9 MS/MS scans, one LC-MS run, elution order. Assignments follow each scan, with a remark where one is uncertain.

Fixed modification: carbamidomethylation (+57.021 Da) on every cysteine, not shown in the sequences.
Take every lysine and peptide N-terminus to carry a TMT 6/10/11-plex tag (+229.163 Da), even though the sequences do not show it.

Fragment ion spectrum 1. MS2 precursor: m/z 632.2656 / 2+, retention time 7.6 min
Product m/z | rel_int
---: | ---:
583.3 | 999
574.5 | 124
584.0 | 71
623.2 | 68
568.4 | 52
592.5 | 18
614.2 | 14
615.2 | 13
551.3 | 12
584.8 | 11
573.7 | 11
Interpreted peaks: p-H3PO4++ at 583.3, p-H2O++ at 623.2
Rank 1: TQS[Phospho]SSCER (20%); TQSS[Phospho]SCER (20%); T[Phospho]QSSSCER (15%); TQSSS[Phospho]CER (5%)

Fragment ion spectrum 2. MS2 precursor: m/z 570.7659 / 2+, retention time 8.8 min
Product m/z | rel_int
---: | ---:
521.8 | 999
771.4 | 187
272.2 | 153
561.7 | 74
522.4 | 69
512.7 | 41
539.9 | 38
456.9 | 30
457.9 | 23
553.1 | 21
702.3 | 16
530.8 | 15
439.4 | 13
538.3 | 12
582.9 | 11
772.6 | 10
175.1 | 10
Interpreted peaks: y_1 +R at 175.1, y_2 +P at 272.2, b_4 at 702.3, b_5-H3PO4 at 771.4, p-H3PO4++ at 521.8, p-H2O++ at 561.7, b_5-H3PO4 isotope at 772.6
Rank 1: QNTES[Phospho]PR (90%)
PTMs: phosphorylation on S5; Calculated mass: 1139.5175 Da

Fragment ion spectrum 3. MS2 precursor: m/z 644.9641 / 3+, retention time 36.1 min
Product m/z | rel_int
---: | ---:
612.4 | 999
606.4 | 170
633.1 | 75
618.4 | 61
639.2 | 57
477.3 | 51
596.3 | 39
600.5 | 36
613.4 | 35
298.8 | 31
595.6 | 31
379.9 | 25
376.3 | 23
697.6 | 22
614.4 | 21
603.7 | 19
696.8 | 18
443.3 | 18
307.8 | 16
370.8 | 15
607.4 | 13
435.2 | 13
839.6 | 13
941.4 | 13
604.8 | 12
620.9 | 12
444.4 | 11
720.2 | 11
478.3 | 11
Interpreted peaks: y_1 +K at 376.3, y_2 +T at 477.3, y_5++ +GSH at 379.9, y_3-H2O at 596.3, p-H3PO4+++ at 612.4, p-H2O+++ at 639.2, y_2 isotope at 478.3
Rank 1: S[Phospho]GSGEMTSEGSHTK (50%); SGS[Phospho]GEMTSEGSHTK (45%)

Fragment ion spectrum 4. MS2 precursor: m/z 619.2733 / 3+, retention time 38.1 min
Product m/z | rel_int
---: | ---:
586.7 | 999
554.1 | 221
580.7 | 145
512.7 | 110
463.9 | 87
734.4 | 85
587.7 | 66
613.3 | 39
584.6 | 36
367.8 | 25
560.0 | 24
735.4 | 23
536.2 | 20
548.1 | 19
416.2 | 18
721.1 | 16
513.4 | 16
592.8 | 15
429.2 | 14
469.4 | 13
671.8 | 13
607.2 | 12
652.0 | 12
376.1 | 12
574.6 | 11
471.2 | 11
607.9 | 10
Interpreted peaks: y_2 +CK at 536.2, y_4 +PT at 734.4, y_4++ at 367.8, b_7-H3PO4++ at 512.7, p-H3PO4+++ at 586.7, p-H2O+++ at 613.3, y_4 isotope at 735.4
Rank 1: ADSRS[Phospho]ES[Phospho]PTCK (50%); ADS[Phospho]RSES[Phospho]PTCK (45%)

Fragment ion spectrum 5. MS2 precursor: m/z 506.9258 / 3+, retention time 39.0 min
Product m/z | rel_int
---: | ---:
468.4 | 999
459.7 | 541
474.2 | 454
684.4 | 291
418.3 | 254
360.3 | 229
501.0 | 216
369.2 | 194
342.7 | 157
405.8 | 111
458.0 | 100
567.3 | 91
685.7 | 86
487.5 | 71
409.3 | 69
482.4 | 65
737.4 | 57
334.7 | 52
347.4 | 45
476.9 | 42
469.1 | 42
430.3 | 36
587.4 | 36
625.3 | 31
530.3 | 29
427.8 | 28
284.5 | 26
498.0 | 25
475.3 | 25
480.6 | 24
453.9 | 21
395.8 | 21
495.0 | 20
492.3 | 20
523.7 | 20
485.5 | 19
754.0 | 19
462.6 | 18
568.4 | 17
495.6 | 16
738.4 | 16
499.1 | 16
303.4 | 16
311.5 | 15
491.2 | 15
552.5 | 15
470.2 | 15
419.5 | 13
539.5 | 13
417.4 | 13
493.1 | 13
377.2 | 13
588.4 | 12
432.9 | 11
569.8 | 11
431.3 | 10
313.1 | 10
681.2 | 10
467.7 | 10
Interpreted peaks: y_6 at 530.3, y_7 +G at 587.4, y_8 +P at 684.4, y_8++ at 342.7, y_10++ +TS[Phospho] at 476.9, b_2 +TV at 430.3, b_3 +H at 567.3, y_10-H3PO4++ at 427.8, b_5-H3PO4 at 737.4, b_5-H3PO4++ at 369.2, b_6-H2O++ at 458.0, p-H3PO4+++ at 474.2, p-H2O+++ at 501.0, b_2 isotope at 431.3, b_3 isotope at 568.4, b_5-H3PO4 isotope at 738.4
Rank 1: TVHTS[Phospho]PGGGLGAR (98%)
PTMs: phosphorylation on S5; Calculated mass: 1517.7554 Da

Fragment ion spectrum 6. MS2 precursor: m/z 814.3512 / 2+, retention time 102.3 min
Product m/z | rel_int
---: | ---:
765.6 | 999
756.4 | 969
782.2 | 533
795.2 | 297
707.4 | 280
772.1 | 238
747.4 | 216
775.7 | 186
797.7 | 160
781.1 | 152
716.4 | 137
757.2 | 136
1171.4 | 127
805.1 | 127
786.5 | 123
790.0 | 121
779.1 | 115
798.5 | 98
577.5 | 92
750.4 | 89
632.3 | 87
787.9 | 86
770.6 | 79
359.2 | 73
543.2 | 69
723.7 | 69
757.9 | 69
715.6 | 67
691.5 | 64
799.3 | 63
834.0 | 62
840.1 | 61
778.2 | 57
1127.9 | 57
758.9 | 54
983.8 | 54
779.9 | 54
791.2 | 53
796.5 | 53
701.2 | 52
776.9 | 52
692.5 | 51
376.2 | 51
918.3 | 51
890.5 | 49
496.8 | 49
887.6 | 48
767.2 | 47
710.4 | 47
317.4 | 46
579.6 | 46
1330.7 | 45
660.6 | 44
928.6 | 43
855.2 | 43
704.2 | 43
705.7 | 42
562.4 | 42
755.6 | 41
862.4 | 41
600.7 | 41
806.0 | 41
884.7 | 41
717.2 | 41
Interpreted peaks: y_3 +PSR at 359.2, y_6 +PSS[Phospho] at 710.4, y_7 +S at 797.7, y_8 +S at 884.7, b_1 +S at 317.4, b_3 +FI at 577.5, y_8-H3PO4 at 786.5, a_4 at 716.4, p-H3PO4++ at 765.6
Rank 1: SFIS[Phospho]SSPSS[Phospho]PSR (65%); SFIS[Phospho]SSPS[Phospho]SPSR (10%); SFISSS[Phospho]PSS[Phospho]PSR (10%); SFISS[Phospho]SPSS[Phospho]PSR (5%)

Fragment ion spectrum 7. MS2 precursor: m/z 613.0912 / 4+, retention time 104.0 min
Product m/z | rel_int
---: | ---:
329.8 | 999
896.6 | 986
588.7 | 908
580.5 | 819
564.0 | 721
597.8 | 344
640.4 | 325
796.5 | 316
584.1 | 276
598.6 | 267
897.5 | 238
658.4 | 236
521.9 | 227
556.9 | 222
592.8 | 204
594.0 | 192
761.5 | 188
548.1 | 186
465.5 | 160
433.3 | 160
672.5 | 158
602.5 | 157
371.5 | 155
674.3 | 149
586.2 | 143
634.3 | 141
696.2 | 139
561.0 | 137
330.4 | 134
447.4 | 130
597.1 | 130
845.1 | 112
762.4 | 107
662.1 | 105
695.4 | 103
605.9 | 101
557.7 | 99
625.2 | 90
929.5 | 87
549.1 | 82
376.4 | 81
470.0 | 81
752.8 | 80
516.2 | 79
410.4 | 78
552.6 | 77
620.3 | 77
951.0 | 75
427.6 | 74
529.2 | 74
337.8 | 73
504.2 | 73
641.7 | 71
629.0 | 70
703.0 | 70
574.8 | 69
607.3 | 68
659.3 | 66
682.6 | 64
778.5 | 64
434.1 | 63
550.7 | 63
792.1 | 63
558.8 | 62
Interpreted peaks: y_1 +K at 376.4, y_2 +G at 433.3, y_4 +PQ at 658.4, y_4++ at 329.8, y_6++ +PK at 556.9, y_10++ at 796.5, y_11++ +P at 845.1, y_11+++ at 564.0, b_4 at 674.3, b_7 +SPA at 929.5, b_8++ +L at 521.9, b_9++ +Q at 586.2, b_12++ +S[Phospho]PK at 896.6, b_10-H3PO4++ at 620.3, y_4-H2O or y_7++ at 640.4, p-H3PO4++++ at 588.7, y_4 isotope at 659.3
Rank 1: EPAFSPALQS[Phospho]PKPQGK (99%)
PTMs: phosphorylation on S10; Calculated mass: 2448.3386 Da

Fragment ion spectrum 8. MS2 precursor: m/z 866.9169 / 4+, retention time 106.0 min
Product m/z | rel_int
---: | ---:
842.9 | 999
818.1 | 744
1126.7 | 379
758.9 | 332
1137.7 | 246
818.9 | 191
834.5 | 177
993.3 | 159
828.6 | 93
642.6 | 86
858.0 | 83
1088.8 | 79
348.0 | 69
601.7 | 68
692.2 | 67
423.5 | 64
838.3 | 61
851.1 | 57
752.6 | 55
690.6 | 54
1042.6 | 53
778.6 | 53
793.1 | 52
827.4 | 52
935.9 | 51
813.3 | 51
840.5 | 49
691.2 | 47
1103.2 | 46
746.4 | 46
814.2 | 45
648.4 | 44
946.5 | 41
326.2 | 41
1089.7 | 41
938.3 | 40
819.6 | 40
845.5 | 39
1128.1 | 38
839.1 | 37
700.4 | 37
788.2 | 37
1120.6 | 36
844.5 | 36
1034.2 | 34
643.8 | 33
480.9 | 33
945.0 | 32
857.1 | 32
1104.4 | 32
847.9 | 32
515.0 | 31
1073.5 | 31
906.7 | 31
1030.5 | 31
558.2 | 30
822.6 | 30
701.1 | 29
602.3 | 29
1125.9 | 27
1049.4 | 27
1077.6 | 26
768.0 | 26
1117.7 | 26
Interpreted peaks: b_3 +KEE at 845.5, b_15++ at 993.3, b_16++ +V at 1042.6, b_18++ +GV at 1120.6, y_9-H3PO4++ at 642.6, y_12-H2O++ at 818.1, y_19-H3PO4++ at 1126.7, b_3-NH3 at 828.6, p-H3PO4++++ at 842.9
Rank 1: KEEQAASPVAEDVGDVGVS[Phospho]S[Phospho]DDEKR (90%)
PTMs: phosphorylation on S19 and phosphorylation on S20; Calculated mass: 3463.6366 Da

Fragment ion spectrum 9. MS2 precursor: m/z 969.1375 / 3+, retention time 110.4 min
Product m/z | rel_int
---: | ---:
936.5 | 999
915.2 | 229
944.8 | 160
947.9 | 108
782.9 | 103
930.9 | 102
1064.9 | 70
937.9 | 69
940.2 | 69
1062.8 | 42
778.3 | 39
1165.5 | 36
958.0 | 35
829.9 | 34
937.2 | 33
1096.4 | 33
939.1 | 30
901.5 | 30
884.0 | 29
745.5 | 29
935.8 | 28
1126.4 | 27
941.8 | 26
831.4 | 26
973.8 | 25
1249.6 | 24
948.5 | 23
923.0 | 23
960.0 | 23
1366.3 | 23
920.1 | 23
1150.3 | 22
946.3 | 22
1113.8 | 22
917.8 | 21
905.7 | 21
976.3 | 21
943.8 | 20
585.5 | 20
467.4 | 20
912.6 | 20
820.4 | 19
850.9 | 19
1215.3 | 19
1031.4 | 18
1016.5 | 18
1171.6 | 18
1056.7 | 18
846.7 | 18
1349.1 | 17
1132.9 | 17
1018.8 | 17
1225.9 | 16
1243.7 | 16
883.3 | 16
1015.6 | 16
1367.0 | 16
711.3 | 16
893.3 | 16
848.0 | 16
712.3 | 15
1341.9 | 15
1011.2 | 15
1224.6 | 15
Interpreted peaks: y_8 at 778.3, b_10++ at 782.9, b_11++ +P at 831.4, b_22++ at 1366.3, b_13-H3PO4++ at 901.5, b_14-H3PO4++ at 958.0, p-H3PO4+++ at 936.5
Rank 1: AQNPAYFEGKPAS[Phospho]LDEGAM[Oxidation]AGAR (90%)
PTMs: phosphorylation on S13 and oxidation on M19; Calculated mass: 2904.3883 Da

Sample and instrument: Sample origin: Mus musculus. The study asks how striatal RasGRP1 contributes to L-DOPA-induced dyskinesia in a 6-hydroxydopamine lesioned mouse model of Parkinson disease. Striatum from wild type and RasGRP1 knockout mice treated with L-DOPA was analysed by TMT-labelled phosphoproteomics, with both genotypes multiplexed in each plex. Striatum lysed in RIPA, acetone precipitated, reduced/alkylated, trypsin digested, TMT labelled and pooled; phosphopeptides enriched with Fe-NTA; nanoLC on PepMap C18 (240 min gradient), Orbitrap Fusion SPS-MS3. Conditions of this sample: material: striatum; treatment: L-DOPA; extract: phosphopeptide enrichment (Fe-NTA). The digest was prepared with trypsin. The instrument in this experiment was Orbitrap Fusion; ions were fragmented by CID. Fragment m/z values are accurate only to about 0.5.